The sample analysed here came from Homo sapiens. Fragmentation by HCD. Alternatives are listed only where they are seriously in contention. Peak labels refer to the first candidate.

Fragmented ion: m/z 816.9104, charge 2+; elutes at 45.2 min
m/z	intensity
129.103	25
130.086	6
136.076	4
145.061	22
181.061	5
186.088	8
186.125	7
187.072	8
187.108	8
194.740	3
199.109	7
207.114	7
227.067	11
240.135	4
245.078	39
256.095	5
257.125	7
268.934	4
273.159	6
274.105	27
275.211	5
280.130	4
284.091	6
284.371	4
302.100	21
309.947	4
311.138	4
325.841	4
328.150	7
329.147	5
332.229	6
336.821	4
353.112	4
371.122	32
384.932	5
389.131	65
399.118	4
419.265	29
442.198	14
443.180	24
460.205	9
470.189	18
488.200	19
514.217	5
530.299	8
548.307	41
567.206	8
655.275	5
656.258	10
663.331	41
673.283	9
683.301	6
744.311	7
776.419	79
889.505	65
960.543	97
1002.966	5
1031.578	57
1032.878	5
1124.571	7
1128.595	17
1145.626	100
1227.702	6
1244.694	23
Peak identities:
275.211  y2+
332.229  y3+
419.265  y4+
548.307  y5+
663.331  y6+
776.419  y7+
889.505  y8+
960.543  y9+
1031.578  y10+
1145.626  y11+
1244.694  y12+
145.061  b2+
274.105  b3+
389.131  b4+
488.200  b5+
673.283  b7+
744.311  b8+
129.103  y1-H2O+
130.086  y1-NH3+
530.299  y5-H2O+
1128.595  y11-NH3+
256.095  b3-H2O+
371.122  b4-H2O+
470.189  b5-H2O+
655.275  b7-H2O+
656.258  b7-NH3+
460.205  a5+
186.088  NA internal
186.125  GK internal
187.072  GE internal
227.067  ED-H2O internal
245.078  ED internal
257.125  NAA internal
273.159  SGK internal
284.091  GED-H2O internal
302.100  GED internal
329.147  DVN internal
Assignment: SGEDVNAAILDESGKK [99%]
Mods: none
Molecular formula: C67H113N19O28
Calculated monoisotopic mass: 1631.8002 Da
Backbone bonds with an ion: 13 of 15
Protein: Protein disulfide-isomerase A4 (PDIA4, P13667)
Protein positions: 470-485
Organism: Homo sapiens